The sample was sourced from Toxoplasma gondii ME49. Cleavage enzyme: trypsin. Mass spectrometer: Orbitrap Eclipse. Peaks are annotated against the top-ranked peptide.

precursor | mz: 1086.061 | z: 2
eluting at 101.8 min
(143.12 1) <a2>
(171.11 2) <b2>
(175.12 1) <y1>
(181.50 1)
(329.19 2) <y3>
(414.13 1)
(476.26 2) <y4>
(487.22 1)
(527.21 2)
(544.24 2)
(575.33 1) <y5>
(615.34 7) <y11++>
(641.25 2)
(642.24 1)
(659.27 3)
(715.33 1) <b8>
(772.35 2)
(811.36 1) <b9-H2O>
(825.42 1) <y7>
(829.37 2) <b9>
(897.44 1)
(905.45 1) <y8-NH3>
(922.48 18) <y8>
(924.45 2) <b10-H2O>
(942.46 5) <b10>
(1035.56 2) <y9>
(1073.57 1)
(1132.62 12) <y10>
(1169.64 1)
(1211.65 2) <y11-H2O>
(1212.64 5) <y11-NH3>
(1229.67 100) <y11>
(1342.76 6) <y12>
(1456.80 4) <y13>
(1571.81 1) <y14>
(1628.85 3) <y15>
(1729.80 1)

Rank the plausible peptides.
AVLDGSGDNLPPLPSYVFGPR
ID confidence: 0.99